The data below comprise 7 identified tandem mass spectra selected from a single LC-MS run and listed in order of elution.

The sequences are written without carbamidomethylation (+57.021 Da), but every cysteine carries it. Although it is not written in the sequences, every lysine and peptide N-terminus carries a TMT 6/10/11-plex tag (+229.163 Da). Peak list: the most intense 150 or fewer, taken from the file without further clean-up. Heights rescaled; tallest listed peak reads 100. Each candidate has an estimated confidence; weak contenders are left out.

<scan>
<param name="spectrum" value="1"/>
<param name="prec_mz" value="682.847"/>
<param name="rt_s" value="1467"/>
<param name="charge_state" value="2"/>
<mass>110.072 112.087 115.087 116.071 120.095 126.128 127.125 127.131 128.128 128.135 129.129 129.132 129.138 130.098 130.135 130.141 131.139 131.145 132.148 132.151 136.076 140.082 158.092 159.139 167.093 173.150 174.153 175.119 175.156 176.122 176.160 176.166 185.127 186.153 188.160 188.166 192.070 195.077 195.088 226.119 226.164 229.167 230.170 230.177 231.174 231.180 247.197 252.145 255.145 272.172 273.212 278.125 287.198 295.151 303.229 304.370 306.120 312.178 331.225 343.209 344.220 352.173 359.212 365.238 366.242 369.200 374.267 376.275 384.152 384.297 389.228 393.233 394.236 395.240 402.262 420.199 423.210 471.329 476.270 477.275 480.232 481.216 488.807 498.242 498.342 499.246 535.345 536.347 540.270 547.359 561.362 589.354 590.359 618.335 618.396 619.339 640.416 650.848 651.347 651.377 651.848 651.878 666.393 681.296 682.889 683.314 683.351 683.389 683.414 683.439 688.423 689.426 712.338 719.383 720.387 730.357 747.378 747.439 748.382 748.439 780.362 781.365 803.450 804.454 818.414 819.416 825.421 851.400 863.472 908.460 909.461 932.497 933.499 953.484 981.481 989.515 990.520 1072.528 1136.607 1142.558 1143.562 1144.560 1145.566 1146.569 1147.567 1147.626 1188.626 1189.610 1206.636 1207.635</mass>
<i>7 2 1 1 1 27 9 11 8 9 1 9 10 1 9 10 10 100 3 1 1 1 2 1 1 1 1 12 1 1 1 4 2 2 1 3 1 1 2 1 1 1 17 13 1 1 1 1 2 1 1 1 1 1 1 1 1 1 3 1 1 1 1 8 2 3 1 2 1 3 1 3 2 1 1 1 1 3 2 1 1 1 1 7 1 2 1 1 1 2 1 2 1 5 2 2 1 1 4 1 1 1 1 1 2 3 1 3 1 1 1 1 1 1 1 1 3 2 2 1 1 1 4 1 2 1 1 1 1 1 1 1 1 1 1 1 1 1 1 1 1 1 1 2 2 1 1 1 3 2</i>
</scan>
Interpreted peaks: 131.145 (tag reporter) | 126.128 (tag reporter) | 230.170 (intact tag) | 175.119 (y1) | 127.131 (tag reporter) | 129.138 (tag reporter) | 130.141 (tag reporter) | 131.139 (tag reporter) | 130.135 (tag reporter) | 128.135 (tag reporter) | 129.132 (tag reporter) | 127.125 (tag reporter) | 128.128 (tag reporter) | 365.238 (a1) | 110.072 (H immonium) | 498.242 (y4) | 803.450 (b5-CH4SO) | 369.200 (y3) | 132.148 (tag reporter iso1) | 393.233 (b1) | 476.270 (b2-CH4SO) | 589.354 (b3-CH4SO) | 158.092 (y1-NH3) | 499.246 (y4 iso1) | 112.087 (R-NH3 immonium) | 366.242 (a1 iso1) | 804.454 (b5-CH4SO iso1) | 136.076 (Y immonium) | 231.174 (intact tag iso1) | 650.848 (p-CH4SO²⁺) | 989.515 (b7-CH4SO) | 480.232 (y4-H2O) | 590.359 (b3-CH4SO iso1) | 688.423 (b4-CH4SO) | 909.461 (y8-CH4SO iso1) | 312.178 (y2) | 908.460 (y8-CH4SO) | 933.499 (b6-CH4SO iso1) | 932.497 (b6-CH4SO) | 477.275 (b2-CH4SO iso1) | 129.129 (tag reporter) | 990.520 (b7-CH4SO iso1) | 481.216 (y4-NH3) | 176.122 (y1 iso1) | 712.338 (y6) | 295.151 (y2-NH3) | 689.426 (b4-CH4SO iso1) | 540.270 (b2) | 825.421 (y7) | 352.173 (y3-NH3)
Best hit: YM[Oxidation]IVDEGHR (99%)

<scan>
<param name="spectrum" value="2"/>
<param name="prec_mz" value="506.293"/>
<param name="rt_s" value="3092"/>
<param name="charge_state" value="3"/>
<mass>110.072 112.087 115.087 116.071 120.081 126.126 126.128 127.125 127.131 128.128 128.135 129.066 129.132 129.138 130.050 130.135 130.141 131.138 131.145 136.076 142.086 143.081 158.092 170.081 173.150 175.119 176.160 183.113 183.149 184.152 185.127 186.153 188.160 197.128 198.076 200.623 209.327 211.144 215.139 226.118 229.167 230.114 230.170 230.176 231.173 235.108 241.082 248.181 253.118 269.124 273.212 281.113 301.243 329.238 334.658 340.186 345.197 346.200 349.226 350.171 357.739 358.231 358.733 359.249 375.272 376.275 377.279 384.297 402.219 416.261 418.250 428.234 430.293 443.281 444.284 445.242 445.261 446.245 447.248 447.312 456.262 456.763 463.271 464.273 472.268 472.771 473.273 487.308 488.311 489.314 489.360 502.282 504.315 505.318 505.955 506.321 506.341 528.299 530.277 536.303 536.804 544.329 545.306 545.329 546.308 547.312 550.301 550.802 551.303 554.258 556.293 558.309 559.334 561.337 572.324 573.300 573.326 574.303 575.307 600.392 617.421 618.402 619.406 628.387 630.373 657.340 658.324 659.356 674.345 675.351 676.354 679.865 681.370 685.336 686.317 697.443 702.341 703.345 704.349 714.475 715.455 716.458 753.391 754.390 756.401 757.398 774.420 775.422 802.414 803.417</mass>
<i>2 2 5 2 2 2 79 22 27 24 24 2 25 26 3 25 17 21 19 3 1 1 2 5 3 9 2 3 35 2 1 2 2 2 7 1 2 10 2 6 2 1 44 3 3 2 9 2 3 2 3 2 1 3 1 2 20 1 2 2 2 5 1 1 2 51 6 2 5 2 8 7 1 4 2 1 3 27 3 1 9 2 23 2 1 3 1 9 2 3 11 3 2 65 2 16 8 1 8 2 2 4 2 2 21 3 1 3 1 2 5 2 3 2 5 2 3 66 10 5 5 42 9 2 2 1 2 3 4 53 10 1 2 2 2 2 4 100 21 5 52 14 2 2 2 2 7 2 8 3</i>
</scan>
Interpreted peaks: 703.345 (b4) | 126.128 (tag reporter) | 574.303 (b3) | 675.351 (a4) | 715.455 (y4) | 376.275 (y1) | 230.170 (intact tag) | 618.402 (y3) | 183.149 (internal PL-CO) | 127.131 (tag reporter) | 446.245 (b2) | 129.138 (tag reporter) | 130.135 (tag reporter) | 129.132 (tag reporter) | 128.135 (tag reporter) | 128.128 (tag reporter) | 127.125 (tag reporter) | 704.349 (b4 iso1) | 546.308 (a3) | 131.138 (tag reporter) | 345.197 (b1) | 131.145 (tag reporter) | 130.141 (tag reporter) | 716.458 (y4 iso1) | 211.144 (internal PL) | 676.354 (a4 iso1) | 575.307 (b3 iso1) | 619.406 (y3 iso1) | 487.308 (y2-H2O) | 418.250 (a2) | 802.414 (b5) | 428.234 (b2-H2O) | 774.420 (a5) | 377.279 (y1 iso1) | 600.392 (y3-H2O) | 556.293 (b3-H2O) | 358.231 (y4²⁺) | 231.173 (intact tag iso1) | 447.248 (b2 iso1) | 547.312 (a3 iso1) | 803.417 (b5 iso1) | 349.226 (y4-H2O²⁺) | 184.152 (internal PL-CO iso1) | 488.311 (y2-H2O iso1) | 340.186 (internal PLE) | 685.336 (b4-H2O) | 197.128 (internal VP) | 697.443 (y4-H2O) | 126.126 (tag reporter) | 775.422 (a5 iso1) | 686.317 (b4-NH3) | 358.733 (y4²⁺ iso1) | 346.200 (b1 iso1) | 359.249 (y1-NH3) | 230.114 (internal TQ)
Best hit: DTQEVPLEK (99%)

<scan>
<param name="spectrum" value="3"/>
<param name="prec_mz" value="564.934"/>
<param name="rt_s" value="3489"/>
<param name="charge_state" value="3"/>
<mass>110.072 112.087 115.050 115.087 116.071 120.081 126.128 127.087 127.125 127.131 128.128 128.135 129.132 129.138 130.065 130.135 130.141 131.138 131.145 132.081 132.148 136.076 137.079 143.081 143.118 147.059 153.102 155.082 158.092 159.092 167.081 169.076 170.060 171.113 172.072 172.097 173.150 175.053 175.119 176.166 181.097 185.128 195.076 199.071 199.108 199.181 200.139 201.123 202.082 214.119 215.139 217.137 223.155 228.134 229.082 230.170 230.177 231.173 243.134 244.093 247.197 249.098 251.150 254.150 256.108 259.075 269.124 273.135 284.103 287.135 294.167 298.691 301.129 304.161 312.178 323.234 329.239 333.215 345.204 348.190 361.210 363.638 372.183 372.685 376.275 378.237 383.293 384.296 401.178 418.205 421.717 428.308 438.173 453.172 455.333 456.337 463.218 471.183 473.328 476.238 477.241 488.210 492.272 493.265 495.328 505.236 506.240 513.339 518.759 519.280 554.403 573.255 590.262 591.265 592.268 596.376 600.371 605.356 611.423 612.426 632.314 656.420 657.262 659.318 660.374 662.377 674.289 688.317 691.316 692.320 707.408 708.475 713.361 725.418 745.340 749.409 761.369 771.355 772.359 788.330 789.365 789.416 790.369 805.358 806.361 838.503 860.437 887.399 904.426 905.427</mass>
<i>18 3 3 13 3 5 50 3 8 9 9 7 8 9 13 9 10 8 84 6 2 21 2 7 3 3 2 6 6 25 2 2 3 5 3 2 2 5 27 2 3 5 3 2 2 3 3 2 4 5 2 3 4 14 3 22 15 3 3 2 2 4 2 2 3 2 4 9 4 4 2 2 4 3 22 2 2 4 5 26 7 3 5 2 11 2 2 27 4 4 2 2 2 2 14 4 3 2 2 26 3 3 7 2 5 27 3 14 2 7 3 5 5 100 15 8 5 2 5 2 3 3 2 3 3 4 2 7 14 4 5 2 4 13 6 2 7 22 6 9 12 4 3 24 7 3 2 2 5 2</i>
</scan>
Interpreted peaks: 591.265 (b3) | 131.145 (tag reporter) | 126.128 (tag reporter) | 505.236 (y4) | 175.119 (y1) | 476.238 (b2) | 159.092 (W immonium) | 805.358 (y6) | 771.355 (b5-H2O) | 230.170 (intact tag) | 592.268 (b3 iso1) | 691.316 (y5) | 789.365 (b5) | 130.141 (tag reporter) | 788.330 (y6-NH3) | 129.138 (tag reporter) | 130.135 (tag reporter) | 273.135 (internal NW-CO) | 127.131 (tag reporter) | 128.128 (tag reporter) | 129.132 (tag reporter) | 127.125 (tag reporter) | 131.138 (tag reporter) | 688.317 (b4) | 128.135 (tag reporter) | 361.210 (b1) | 761.369 (a5) | 806.361 (y6 iso1) | 158.092 (y1-NH3) | 772.359 (b5-H2O iso1) | 573.255 (b3-H2O) | 214.119 (internal VN) | 904.426 (y7) | 171.113 (internal PT-CO) | 692.320 (y5 iso1) | 418.205 (y3) | 401.178 (y3-NH3) | 287.135 (y2-NH3) | 333.215 (a1) | 301.129 (internal NW) | 202.082 (internal SN) | 112.087 (R-NH3 immonium) | 181.097 (internal PT-H2O) | 790.369 (b5 iso1) | 477.241 (b2 iso1) | 506.240 (y4 iso1) | 304.161 (y2) | 488.210 (y4-NH3) | 231.173 (intact tag iso1) | 905.427 (y7 iso1) | 887.399 (y7-NH3) | 244.093 (internal NE) | 132.148 (tag reporter iso1) | 199.108 (internal PT) | 201.123 (internal TV) | 674.289 (y5-NH3)
Best hit: MDDPTVNWSNER (99%)

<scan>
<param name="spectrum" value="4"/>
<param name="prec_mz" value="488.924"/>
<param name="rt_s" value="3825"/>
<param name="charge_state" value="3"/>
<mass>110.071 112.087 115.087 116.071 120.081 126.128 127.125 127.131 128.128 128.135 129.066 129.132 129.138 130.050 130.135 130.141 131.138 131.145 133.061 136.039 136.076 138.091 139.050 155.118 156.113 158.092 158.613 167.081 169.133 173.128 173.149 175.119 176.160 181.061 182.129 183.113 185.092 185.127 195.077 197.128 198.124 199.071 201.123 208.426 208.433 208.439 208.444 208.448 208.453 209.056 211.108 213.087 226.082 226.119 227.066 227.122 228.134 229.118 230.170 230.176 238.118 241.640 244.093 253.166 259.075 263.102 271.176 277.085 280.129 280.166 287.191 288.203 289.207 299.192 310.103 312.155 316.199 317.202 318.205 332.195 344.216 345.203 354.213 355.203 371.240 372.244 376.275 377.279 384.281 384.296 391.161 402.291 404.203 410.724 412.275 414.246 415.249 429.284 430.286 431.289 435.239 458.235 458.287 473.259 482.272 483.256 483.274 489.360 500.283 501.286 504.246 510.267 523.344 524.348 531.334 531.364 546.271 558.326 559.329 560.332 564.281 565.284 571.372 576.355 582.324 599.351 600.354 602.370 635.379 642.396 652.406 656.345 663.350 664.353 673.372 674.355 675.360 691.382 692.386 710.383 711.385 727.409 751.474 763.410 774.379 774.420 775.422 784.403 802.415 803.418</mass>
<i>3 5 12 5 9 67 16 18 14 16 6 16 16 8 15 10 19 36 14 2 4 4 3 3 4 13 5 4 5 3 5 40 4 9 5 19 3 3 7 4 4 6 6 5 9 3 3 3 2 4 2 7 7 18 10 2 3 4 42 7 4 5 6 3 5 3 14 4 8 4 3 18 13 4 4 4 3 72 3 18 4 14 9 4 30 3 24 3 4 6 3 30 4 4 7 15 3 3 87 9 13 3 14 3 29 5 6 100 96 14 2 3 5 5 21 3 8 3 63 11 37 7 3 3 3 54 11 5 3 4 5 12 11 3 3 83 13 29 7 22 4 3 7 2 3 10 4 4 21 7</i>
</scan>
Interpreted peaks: 500.283 (y4-CH4SO) | 430.286 (b2) | 674.355 (b4) | 317.202 (b1) | 126.128 (tag reporter) | 559.329 (b3) | 599.351 (y5-CH4SO) | 230.170 (intact tag) | 175.119 (y1) | 564.281 (y4) | 131.145 (tag reporter) | 371.240 (y3-CH4SO) | 402.291 (a2) | 802.415 (b5) | 531.334 (a3) | 131.138 (tag reporter) | 288.203 (y2) | 127.131 (tag reporter) | 129.132 (tag reporter) | 129.138 (tag reporter) | 128.135 (tag reporter) | 127.125 (tag reporter) | 130.135 (tag reporter) | 271.176 (y2-NH3) | 128.128 (tag reporter) | 501.286 (y4-CH4SO iso1) | 158.092 (y1-NH3) | 675.360 (b4 iso1) | 435.239 (y3) | 656.345 (b4-H2O) | 560.332 (b3 iso1) | 663.350 (y5) | 600.354 (y5-CH4SO iso1) | 774.420 (a5) | 130.141 (tag reporter) | 431.289 (b2 iso1) | 546.271 (y4-H2O) | 803.418 (b5 iso1) | 565.284 (y4 iso1) | 412.275 (b2-H2O) | 244.093 (internal DQ) | 201.123 (internal VE-CO) | 259.075 (internal EM[Oxidation]-H2O) | 112.087 (R-NH3 immonium) | 229.118 (internal VE) | 277.085 (internal EM[Oxidation]) | 784.403 (b5-H2O) | 775.422 (a5 iso1) | 318.205 (b1 iso1) | 228.134 (internal QV) | 727.409 (y6-CH4SO) | 774.379 (y6-NH3) | 372.244 (y3-CH4SO iso1) | 664.353 (y5 iso1) | 211.108 (internal VE-H2O)
Best hit: SLEDQVEM[Oxidation]LR (99%)

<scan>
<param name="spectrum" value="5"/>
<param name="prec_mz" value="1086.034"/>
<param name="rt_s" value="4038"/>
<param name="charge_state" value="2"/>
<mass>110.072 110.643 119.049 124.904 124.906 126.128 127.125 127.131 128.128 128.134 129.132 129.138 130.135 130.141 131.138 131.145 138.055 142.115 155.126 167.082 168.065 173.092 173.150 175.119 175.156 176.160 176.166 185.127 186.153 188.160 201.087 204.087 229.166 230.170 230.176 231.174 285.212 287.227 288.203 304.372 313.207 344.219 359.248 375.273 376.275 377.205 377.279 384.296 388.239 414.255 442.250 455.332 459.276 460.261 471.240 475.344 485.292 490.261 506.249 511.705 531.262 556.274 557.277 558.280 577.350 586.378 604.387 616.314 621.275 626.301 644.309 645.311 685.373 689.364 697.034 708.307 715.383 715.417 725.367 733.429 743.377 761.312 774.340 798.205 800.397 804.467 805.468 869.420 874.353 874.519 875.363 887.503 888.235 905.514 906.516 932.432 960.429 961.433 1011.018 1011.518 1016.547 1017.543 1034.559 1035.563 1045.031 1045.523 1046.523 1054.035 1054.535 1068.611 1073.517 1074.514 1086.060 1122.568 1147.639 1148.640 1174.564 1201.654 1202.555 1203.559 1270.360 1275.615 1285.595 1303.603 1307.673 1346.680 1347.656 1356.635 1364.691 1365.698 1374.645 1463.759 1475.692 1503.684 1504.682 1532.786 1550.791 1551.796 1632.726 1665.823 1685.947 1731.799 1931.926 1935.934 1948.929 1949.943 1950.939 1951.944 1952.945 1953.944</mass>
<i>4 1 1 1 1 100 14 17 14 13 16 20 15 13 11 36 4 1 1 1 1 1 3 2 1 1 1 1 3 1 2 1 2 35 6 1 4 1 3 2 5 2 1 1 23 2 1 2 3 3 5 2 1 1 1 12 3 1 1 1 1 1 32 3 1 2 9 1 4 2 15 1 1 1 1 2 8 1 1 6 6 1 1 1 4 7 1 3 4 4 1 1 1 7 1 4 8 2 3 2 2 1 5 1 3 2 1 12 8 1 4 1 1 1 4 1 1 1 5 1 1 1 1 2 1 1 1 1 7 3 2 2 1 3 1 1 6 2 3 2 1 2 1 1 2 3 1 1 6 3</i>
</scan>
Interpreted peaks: 126.128 (tag reporter) | 131.145 (tag reporter) | 230.170 (intact tag) | 557.277 (b3-CH4SO) | 376.275 (y1) | 129.138 (tag reporter) | 127.131 (tag reporter) | 129.132 (tag reporter) | 644.309 (b4-CH4SO) | 130.135 (tag reporter) | 127.125 (tag reporter) | 128.128 (tag reporter) | 128.134 (tag reporter) | 130.141 (tag reporter) | 1054.035 (p-CH4SO²⁺) | 475.344 (y2) | 131.138 (tag reporter) | 604.387 (y3) | 1054.535 (p-CH4SO²⁺ iso1) | 960.429 (b7-CH4SO) | 1364.691 (y10) | 905.514 (y6) | 804.467 (y5) | 743.377 (b5-CH4SO) | 733.429 (y4) | 1550.791 (y12) | 1202.555 (b9-CH4SO) | 1034.559 (y7) | 442.250 (b2-CH4SO) | 800.397 (b6-CH4SO) | 1147.639 (y8) | 621.275 (b3) | 1073.517 (b8-CH4SO) | 1503.684 (b12-CH4SO) | 1632.726 (b13-CH4SO) | 558.280 (b3-CH4SO iso1) | 1365.698 (y10 iso1) | 708.307 (b4) | 1374.645 (b11-CH4SO) | 1303.603 (b10-CH4SO) | 961.433 (b7-CH4SO iso1) | 377.205 (b1) | 1551.796 (y12 iso1) | 1463.759 (y11) | 1016.547 (y7-H2O) | 1731.799 (b14-CH4SO) | 586.378 (y3-H2O) | 1665.823 (y13) | 377.279 (y1 iso1) | 887.503 (y6-H2O) | 1307.673 (y9) | 906.516 (y6 iso1) | 1532.786 (y12-H2O) | 645.311 (b4-CH4SO iso1) | 1346.680 (y10-H2O) | 1203.559 (b9-CH4SO iso1) | 715.417 (y4-H2O) | 231.174 (intact tag iso1) | 805.468 (y5 iso1) | 1347.656 (y10-NH3) | 1017.543 (y7-H2O iso1) | 359.248 (y1-NH3) | 1148.640 (y8 iso1) | 1074.514 (b8-CH4SO iso1) | 1504.682 (b12-CH4SO iso1) | 1035.563 (y7 iso1) | 506.249 (b2)
Best hit: M[Oxidation]EDSVGCLETAEEVK (99%)

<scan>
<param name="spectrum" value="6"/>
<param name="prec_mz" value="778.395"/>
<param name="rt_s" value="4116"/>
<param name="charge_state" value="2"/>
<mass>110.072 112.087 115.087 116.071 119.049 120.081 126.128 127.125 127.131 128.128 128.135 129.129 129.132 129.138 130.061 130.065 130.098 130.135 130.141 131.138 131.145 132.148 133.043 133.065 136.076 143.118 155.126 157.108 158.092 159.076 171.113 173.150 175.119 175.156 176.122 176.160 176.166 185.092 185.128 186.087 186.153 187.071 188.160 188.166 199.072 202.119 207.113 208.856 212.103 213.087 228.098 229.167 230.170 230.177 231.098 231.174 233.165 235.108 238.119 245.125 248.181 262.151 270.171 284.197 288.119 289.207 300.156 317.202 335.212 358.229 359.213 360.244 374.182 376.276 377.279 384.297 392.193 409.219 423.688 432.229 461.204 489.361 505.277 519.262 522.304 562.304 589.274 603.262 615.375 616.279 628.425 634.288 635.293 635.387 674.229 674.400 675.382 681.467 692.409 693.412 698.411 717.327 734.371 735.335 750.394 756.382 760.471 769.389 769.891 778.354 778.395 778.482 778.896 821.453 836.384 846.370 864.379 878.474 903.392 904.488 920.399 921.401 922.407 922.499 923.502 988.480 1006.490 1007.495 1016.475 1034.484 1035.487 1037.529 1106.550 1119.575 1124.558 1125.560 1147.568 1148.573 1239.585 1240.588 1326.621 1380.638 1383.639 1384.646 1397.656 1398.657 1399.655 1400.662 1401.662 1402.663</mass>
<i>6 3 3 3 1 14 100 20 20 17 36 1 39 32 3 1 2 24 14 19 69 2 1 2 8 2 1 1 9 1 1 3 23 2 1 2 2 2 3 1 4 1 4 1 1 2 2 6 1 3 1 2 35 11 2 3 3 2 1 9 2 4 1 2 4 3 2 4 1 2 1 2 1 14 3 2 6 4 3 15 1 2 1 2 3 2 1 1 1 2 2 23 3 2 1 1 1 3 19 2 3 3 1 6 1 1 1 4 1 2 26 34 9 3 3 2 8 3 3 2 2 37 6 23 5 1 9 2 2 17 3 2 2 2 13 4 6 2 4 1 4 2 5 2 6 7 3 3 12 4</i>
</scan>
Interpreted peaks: 126.128 (tag reporter) | 131.145 (tag reporter) | 129.132 (tag reporter) | 921.401 (b7) | 128.135 (tag reporter) | 230.170 (intact tag) | 129.138 (tag reporter) | 778.395 (p²⁺) | 130.135 (tag reporter) | 175.119 (y1) | 634.288 (b4) | 922.499 (y8) | 127.125 (tag reporter) | 127.131 (tag reporter) | 692.409 (y6) | 131.138 (tag reporter) | 1034.484 (b8) | 128.128 (tag reporter) | 432.229 (b2) | 120.081 (F immonium) | 130.141 (tag reporter) | 1124.558 (y10) | 778.896 (p²⁺ iso1) | 158.092 (y1-NH3) | 1006.490 (a8) | 245.125 (y2-NH3) | 864.379 (b6) | 922.407 (b7 iso1) | 392.193 (y3-NH3) | 735.335 (b5) | 1147.568 (b9) | 923.502 (y8 iso1) | 769.389 (p-H2O²⁺) | 1239.585 (y11) | 317.202 (b1) | 262.151 (y2) | 409.219 (y3) | 1125.560 (y10 iso1) | 288.119 (internal TEG) | 112.087 (R-NH3 immonium) | 717.327 (b5-H2O) | 903.392 (b7-H2O) | 231.174 (intact tag iso1) | 821.453 (y7) | 1035.487 (b8 iso1) | 289.207 (a1) | 836.384 (a6) | 522.304 (y4) | 213.087 (internal TE-H2O) | 635.293 (b4 iso1) | 235.108 (internal FS) | 519.262 (b3) | 207.113 (internal FS-CO) | 904.488 (y8-H2O) | 635.387 (y5) | 284.197 (internal GLL) | 1007.495 (a8 iso1) | 693.412 (y6 iso1) | 1037.529 (y9) | 132.148 (tag reporter iso1) | 1148.573 (b9 iso1) | 1119.575 (a9) | 846.370 (b6-H2O) | 616.279 (b4-H2O) | 300.156 (internal EGL) | 231.098 (internal TE) | 1106.550 (y10-H2O) | 143.118 (internal GL-CO) | 1016.475 (b8-H2O) | 187.071 (internal EG) | 171.113 (internal GL) | 129.129 (tag reporter) | 769.891 (p-H2O²⁺ iso1) | 505.277 (y4-NH3) | 674.400 (y6-H2O) | 157.108 (y1-H2O) | 675.382 (y6-NH3) | 1240.588 (y11 iso1) | 176.122 (y1 iso1) | 159.076 (internal EG-CO)
Best hit: SDSDTEGLLFSR (99%)

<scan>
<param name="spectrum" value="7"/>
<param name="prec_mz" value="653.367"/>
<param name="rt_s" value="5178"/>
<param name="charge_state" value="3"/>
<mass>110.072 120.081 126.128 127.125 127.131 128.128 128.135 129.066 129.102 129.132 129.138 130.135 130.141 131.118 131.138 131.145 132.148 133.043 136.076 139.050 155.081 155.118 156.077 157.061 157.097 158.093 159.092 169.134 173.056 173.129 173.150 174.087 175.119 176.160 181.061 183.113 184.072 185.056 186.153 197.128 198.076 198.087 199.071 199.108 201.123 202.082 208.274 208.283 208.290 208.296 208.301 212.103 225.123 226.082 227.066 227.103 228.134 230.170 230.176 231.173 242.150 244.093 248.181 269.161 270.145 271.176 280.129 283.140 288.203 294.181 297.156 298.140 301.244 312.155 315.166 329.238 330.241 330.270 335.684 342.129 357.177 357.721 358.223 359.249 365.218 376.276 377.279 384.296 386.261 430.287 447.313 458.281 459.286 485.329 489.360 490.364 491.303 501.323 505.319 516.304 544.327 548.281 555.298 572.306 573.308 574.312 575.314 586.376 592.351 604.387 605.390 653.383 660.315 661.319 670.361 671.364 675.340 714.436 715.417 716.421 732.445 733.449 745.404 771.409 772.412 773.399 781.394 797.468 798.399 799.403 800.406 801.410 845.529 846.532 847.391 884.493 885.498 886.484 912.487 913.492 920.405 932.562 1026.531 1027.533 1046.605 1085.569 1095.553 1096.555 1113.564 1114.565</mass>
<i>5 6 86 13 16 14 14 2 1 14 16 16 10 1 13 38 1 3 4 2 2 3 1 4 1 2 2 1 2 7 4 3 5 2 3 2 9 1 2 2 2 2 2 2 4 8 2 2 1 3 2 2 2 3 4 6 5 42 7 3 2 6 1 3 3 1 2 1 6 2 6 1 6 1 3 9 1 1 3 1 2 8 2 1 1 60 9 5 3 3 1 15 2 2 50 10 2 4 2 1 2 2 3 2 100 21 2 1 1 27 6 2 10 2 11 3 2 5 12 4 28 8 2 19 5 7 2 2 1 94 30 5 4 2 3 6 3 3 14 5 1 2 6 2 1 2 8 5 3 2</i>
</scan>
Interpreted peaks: 573.308 (b3) | 799.403 (b5) | 126.128 (tag reporter) | 376.276 (y1) | 489.360 (y2) | 230.170 (intact tag) | 131.145 (tag reporter) | 800.406 (b5 iso1) | 732.445 (y4) | 604.387 (y3) | 574.312 (b3 iso1) | 771.409 (a5) | 129.138 (tag reporter) | 130.135 (tag reporter) | 127.131 (tag reporter) | 458.281 (b2) | 128.135 (tag reporter) | 128.128 (tag reporter) | 912.487 (b6) | 129.132 (tag reporter) | 131.138 (tag reporter) | 127.125 (tag reporter) | 715.417 (y4-NH3) | 670.361 (b4) | 490.364 (y2 iso1) | 130.141 (tag reporter) | 329.238 (b1) | 184.072 (internal NS-H2O) | 377.279 (y1 iso1) | 733.449 (y4 iso1) | 1095.553 (b8-H2O) | 357.721 (y4-H2O²⁺) | 202.082 (internal NS) | 173.129 (internal SI-CO) | 244.093 (internal QD) | 605.390 (y3 iso1) | 297.156 (internal INS-H2O) | 1026.531 (b7) | 884.493 (a6) | 227.103 (internal PE) | 301.244 (a1) | 228.134 (internal IN) | 913.492 (b6 iso1) | 1096.555 (b8-H2O iso1) | 772.412 (a5 iso1) | 801.410 (b5 iso2) | 714.436 (y4-H2O) | 201.123 (internal SI) | 845.529 (y5) | 716.421 (y4-NH3 iso1) | 231.173 (intact tag iso1) | 885.498 (a6 iso1) | 315.166 (internal INS) | 555.298 (b3-H2O) | 430.287 (a2) | 671.364 (b4 iso1) | 1113.564 (b8) | 174.087 (internal NS-CO) | 1027.533 (b7 iso1) | 459.286 (b2 iso1) | 183.113 (internal SI-H2O) | 781.394 (b5-H2O) | 932.562 (y6) | 575.314 (b3 iso2) | 1114.565 (b8 iso1) | 294.181 (y3-NH3²⁺) | 199.108 (internal PE-CO) | 242.150 (internal IQ) | 357.177 (internal EIN) | 846.532 (y5 iso1) | 1085.569 (a8) | 358.223 (y4-H2O²⁺ iso1) | 342.129 (internal EDP) | 330.241 (b1 iso1) | 359.249 (y1-NH3) | 1046.605 (y7) | 132.148 (tag reporter iso1) | 586.376 (y3-H2O)
Best hit: VEDPEINSIQDIK (99%)
Further peaks fit a co-eluting peptide: DNSNIILLGDSQGDLR/3 at m/z 653.68, with 175.119 (y1) | 288.203 (y2) | 660.315 (b4) | 675.340 (y6) | 773.399 (b5) | 847.391 (y8) | 886.484 (b6)

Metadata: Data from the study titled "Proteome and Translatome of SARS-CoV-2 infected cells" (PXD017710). The analysed material came from Homo sapiens. Sample conditions: run type: fraction series; material: cells; fraction: 2. Proteins were proteolysed with trypsin. The fragmentation method was HCD, and the measurements were made on Q Exactive HF.